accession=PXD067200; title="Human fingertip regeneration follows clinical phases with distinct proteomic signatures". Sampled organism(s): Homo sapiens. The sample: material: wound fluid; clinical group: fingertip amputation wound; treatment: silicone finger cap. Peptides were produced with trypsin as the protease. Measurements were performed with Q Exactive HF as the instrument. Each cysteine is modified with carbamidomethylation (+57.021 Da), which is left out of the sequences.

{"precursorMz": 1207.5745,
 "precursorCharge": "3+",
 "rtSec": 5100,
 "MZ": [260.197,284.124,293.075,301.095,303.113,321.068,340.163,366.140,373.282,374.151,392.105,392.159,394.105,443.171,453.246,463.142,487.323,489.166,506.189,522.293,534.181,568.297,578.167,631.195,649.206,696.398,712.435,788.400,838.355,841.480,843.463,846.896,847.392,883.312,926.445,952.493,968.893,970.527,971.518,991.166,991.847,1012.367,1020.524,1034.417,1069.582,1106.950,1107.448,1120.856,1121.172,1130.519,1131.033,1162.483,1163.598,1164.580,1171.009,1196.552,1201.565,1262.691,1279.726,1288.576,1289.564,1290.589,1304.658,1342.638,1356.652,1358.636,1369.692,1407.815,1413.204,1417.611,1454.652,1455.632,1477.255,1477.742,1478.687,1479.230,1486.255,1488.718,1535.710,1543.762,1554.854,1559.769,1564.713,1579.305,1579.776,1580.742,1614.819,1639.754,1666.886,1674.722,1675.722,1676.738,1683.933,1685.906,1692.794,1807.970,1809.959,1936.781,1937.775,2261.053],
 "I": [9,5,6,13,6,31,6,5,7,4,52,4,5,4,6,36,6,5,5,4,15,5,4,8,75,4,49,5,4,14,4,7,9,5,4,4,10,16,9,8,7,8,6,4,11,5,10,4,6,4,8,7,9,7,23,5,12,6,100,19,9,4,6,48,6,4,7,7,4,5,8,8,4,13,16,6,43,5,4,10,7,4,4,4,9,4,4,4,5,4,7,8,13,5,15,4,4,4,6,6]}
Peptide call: CCAAADPHECYAK(+42.05)VFDEFKPLVEEPQNLIK (0.85)
Modifications: trimethylation on K13
Elemental formula: C161H246N40O49S3
Theoretical neutral mass: 3619.7149 Da
Precursor mass error: -3.7 ppm
Backbone bonds with an ion: 18 of 29
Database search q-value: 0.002
Protein match: Albumin (ALB, P02768)
Species: Homo sapiens
Order not fixed by the main ion series: P7-H8, C10-V14, F15-D16, E17-F18, P20-L21, P25-Q26, I29-K30
Annotation: 260.197 = y2, 373.282 = y3, 487.323 = y4, 712.435 = y6, 841.480 = y7, 970.527 = y8, 1069.582 = y9, 1279.726 = y11, 1407.815 = y12, 1683.933 = y14, 1369.692 = y22²⁺, 1579.776 = y26²⁺, 321.068 = b2, 392.105 = b3, 463.142 = b4, 534.181 = b5, 649.206 = b6, 883.312 = b8, 1012.367 = b9, 1675.722 = b14, 838.355 = b14²⁺, 1937.775 = b16, 1107.448 = b18²⁺, 952.493 = y8-H2O, 1262.691 = y11-NH3, 1666.886 = y14-NH3, 1477.742 = y24-H2O²⁺, 631.195 = b6-H2O, 1162.483 = b19-H2O²⁺, 293.075 = a2, 1201.565 = precursor-H2O³⁺, 284.124 = internal ADP, 303.113 = internal CAA, 340.163 = internal PQN, 374.151 = internal CAAA, 453.246 = internal PQNL, 568.297 = internal PLVEE, 1676.738 = b14 13C